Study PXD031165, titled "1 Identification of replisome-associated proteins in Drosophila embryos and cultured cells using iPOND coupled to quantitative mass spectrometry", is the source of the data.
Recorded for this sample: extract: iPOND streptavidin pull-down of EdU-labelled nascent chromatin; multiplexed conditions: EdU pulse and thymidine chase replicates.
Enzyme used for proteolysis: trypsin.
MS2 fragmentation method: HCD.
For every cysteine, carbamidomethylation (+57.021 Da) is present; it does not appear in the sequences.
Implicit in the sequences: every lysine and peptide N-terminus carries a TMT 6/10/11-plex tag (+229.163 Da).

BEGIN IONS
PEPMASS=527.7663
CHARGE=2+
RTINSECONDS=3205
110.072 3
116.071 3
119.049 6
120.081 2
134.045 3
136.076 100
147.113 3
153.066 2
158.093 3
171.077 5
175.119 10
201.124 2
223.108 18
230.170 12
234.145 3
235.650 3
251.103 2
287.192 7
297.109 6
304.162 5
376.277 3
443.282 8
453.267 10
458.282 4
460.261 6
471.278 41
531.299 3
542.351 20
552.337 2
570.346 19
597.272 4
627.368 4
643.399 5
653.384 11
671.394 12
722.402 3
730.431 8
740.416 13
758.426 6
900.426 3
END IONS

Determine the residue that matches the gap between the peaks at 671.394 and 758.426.
For a gap of 87.032, the match is serine (S), with residue mass 87.032.

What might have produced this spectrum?
1) GPSVTSYD: 0.99

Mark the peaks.
134.045: y1
136.076: Imm-Y
201.124: VT internal
223.108: SY-28 internal
230.170: tag ion
251.103: SY internal
287.192: b1
297.109: y2
443.282: a3
453.267: b3-18
471.278: b3
542.351: a4
552.337: b4-18
570.346: b4
643.399: a5
653.384: b5-18
671.394: b5
730.431: a6
740.416: b6-18
758.426: b6

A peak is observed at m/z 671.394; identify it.
The peak at m/z 671.394 is the ion b5, which here means the first 5 residues (GPSVT), charge 1+.

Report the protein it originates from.
aldehyde dehydrogenase (NAD(+)) (Aldh7A1, Q8SXQ1), residues 61 to 68.